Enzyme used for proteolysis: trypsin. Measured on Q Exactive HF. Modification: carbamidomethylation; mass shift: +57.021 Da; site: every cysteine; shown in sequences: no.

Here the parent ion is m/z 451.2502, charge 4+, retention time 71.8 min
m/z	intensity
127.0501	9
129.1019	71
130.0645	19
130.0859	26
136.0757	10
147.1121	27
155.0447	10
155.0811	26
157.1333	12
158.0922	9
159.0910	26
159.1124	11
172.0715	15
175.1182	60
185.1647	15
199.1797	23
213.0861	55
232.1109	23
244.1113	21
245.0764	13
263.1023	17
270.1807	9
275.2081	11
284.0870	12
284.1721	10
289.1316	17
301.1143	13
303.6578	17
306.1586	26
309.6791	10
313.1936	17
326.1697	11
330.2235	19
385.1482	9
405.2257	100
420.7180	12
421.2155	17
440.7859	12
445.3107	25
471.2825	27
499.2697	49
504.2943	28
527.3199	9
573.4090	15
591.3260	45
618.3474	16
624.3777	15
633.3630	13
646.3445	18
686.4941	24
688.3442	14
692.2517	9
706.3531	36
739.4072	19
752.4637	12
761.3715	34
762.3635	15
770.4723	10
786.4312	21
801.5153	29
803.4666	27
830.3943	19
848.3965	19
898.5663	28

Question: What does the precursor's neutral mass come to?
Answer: Multiplying (m/z − 1.00728) by 4 gives a neutral mass of 1800.972 Da.

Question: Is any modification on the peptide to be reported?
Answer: The answer is no.

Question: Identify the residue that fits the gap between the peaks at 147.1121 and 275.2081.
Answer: Between the peaks lies a gap of 128.0960, matching lysine (K), for which the residue mass is 128.0950.

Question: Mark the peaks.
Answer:
y1: 147.1121
y2: 275.2081
y4: 445.3107
y5: 573.4090
y6: 686.4941
y7: 801.5153
y8: 898.5663
b2: 172.0715
b3: 301.1143
b6: 692.2517
y1-H2O: 129.1019
y1-NH3: 130.0859
y8-H2O^2: 440.7859
b2-NH3: 155.0447
b3-NH3: 284.0870

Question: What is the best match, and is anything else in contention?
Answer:
1. GNEFDELVPDIKGLKK - 0.90
Another precursor seems to contribute: RVGWFDSVVMR/3 at m/z 451.23, with y1 175.1182, y2 306.1586, y3 405.2257, y4 504.2943, y5 591.3260, b5 646.3445, y6 706.3531, b6 761.3715